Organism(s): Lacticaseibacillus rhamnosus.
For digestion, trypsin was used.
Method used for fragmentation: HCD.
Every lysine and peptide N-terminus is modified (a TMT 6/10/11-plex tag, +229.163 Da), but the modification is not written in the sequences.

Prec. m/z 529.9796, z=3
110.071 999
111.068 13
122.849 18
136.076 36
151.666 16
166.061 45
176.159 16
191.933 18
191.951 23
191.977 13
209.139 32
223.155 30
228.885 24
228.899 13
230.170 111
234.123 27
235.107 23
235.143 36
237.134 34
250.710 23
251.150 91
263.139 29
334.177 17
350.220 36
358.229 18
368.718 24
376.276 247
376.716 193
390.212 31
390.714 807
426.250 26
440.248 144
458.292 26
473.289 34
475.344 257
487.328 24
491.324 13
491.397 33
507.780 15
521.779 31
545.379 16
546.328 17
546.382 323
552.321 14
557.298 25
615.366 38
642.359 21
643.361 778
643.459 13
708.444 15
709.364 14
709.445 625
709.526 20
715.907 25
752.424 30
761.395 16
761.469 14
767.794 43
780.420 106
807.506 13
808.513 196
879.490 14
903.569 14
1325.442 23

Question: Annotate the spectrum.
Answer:
y1	376.276
y2	475.344
y3	546.382
y4	709.445
y5	808.513
y6 2+	473.289
b1	358.229
b4	643.361
b5	780.420
b5 2+	390.714
b6	879.490
b6 2+	440.248
b7 2+	521.779
b8 2+	557.298
a4	615.366
a5	752.424
HV-CO internal	209.139
IH-CO internal	223.155
YA internal	235.107
VY-CO internal	235.143
HV internal	237.134
IH internal	251.150
VY internal	263.139
VYA internal	334.177
IHV internal	350.220
imm. H	110.071
imm. Y	136.076
intact tag	230.170

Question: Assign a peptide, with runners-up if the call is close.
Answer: {"QGDIHVYAVK": "near certain, 99%"}